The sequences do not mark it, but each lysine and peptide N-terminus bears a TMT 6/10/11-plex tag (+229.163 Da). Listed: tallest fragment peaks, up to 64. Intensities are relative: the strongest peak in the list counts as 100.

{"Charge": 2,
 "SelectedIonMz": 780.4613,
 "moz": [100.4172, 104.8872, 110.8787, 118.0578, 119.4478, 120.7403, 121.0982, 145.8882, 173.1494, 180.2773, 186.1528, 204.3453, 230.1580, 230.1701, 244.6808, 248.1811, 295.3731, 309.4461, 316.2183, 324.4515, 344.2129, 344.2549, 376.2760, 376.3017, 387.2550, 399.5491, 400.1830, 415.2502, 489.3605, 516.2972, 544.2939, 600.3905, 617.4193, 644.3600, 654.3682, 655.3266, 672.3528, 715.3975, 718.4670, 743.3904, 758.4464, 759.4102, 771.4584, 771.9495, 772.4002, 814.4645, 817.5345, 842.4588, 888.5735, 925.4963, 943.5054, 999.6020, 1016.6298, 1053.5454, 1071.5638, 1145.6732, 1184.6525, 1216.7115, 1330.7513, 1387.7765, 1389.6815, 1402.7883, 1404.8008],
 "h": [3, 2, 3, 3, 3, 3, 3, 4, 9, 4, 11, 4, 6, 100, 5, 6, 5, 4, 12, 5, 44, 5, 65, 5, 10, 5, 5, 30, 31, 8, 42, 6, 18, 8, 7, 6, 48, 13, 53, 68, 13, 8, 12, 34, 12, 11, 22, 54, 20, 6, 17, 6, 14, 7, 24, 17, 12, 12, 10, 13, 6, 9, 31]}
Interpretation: NAEQAVTQLK (99%)
Modified residues: only the fixed ones | Formula: C62[13C]8H120N16[15N]2O21 | Calculated mass: 1558.9085 Da | Matched intensity: 80% | Cleavages seen: 9 of 9 | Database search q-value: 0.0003 | Order taken from the database: none
Fragment annotation: 230.17 (tag ion), 743.39 (b5), 376.28 (y1), 842.46 (b6), 718.47 (y4), 672.35 (b4), 344.21 (b1), 544.29 (b3), 771.95 (precursor-NH3²⁺), 489.36 (y2), 415.25 (b2), 1071.56 (b8), 817.53 (y5), 888.57 (y6), 617.42 (y3), 1145.67 (y8), 943.51 (b7), 1016.63 (y7), 715.40 (a5), 771.46 (precursor-H2O²⁺), 316.22 (a1), 1184.65 (b9), 1216.71 (y9), 814.46 (a6), 387.26 (a2), 516.30 (a3), 644.36 (a4), 1053.55 (b8-H2O), 925.50 (b7-H2O), 600.39 (y3-NH3), 999.60 (y7-NH3), 655.33 (b4-NH3), 400.18 (AEQA internal)

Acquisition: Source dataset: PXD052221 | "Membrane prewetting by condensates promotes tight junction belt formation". The material is from Canis lupus familiaris. Sample conditions: strain: MDCK-II. Digestion protease: trypsin. Instrument = Orbitrap Fusion Lumos.